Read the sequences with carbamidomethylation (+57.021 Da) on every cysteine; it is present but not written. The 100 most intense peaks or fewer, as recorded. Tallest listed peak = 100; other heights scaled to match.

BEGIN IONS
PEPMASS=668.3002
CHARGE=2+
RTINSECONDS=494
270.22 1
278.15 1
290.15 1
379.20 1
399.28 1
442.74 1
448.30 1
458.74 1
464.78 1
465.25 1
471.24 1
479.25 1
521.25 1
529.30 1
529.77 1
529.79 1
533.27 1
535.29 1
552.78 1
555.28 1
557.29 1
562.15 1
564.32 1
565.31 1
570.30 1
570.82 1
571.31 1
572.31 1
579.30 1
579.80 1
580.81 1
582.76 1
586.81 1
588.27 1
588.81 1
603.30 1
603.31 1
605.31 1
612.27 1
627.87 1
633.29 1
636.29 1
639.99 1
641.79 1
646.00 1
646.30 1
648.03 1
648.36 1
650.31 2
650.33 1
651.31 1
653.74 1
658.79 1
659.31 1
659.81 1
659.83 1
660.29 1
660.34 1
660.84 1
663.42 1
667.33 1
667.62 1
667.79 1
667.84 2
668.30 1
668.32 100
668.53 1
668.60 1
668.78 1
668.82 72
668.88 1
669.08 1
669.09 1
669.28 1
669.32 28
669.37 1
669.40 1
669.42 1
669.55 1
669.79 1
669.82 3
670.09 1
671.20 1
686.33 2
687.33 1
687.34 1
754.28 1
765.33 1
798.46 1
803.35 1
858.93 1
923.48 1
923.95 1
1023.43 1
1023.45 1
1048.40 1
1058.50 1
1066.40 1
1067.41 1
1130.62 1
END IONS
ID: IREGDDDRTVC
Probability: 0.99
Mods: only the fixed ones | Chemical formula: C51H86N18O22S | Calculated monoisotopic mass: 1334.5885 Da | Backbone bonds with an ion: 8 of 10 | Taxon: Homo sapiens | Termini: one end was not made by the enzyme | Residues the ladder does not order: I1-R2, G4-D5
What each peak is: b2+ (270.22) | y2+ (278.15) | y3+ (379.20) | b3+ (399.28) | b8++ (479.25) | b9++ (529.77) | y4+ (535.29) | b5+ (571.31) | b10++ (579.30) | y5-NH3+ (633.29) | y5+ (650.31) | prec-H2O++ (659.31) | b6+ (686.33) | b6+ isotope (687.33) | y6+ (765.33) | y9-H2O+ (1048.40) | b9+ (1058.50) | y9+ (1066.40) | y9+ isotope (1067.41)

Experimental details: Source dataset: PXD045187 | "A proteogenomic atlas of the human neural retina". The sample under study is from Homo sapiens. Sample conditions: material: neural retina; clinical group: healthy (no visual impairment). Proteins were digested with chymotrypsin. Run on timsTOF Pro 2. MS2 resolution: low (0.5 m/z tolerance).